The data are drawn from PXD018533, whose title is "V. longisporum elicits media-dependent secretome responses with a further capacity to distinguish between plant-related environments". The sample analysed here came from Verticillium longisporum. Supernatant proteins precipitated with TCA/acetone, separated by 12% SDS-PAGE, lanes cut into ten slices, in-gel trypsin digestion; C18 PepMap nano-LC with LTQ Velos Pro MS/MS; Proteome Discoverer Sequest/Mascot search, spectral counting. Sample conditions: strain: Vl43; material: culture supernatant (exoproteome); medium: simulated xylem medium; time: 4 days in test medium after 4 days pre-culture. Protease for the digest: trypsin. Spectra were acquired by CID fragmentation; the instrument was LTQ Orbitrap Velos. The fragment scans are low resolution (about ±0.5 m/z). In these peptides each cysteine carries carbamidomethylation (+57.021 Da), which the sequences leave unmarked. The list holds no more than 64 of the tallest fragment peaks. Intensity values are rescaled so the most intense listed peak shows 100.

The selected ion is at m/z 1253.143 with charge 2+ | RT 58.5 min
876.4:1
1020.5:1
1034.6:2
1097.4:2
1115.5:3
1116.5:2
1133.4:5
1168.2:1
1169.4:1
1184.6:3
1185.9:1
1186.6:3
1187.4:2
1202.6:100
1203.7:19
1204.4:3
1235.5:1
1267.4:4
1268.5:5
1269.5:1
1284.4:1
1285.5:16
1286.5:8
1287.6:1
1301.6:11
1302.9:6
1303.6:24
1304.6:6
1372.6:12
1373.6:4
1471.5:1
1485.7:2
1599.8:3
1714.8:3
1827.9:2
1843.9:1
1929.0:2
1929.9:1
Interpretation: TCDSITLN[+0.9840]NIAVPAGTTLDLSSLK
Probability correct: 75%
Other contenders: TCDSITLNN[+0.9840]IAVPAGTTLDLSSLK (15%)
Localization is not certain.
Fragment matches under the best match: 1202.6: y12 | 1303.6: b12 | 1203.7: y12 isotope | 1285.5: b12-H2O | 1372.6: y14 | 1301.6: y13 | 1304.6: b12 isotope | 1133.4: b10 | 1373.6: y14 isotope | 1184.6: y12-H2O | 1204.4: b11 | 1714.8: y17 | 1186.6: b11-H2O | 1599.8: y16 | 1115.5: b10-H2O | 1485.7: y15 | 1034.6: y10 | 1843.9: b18 | 876.4: y8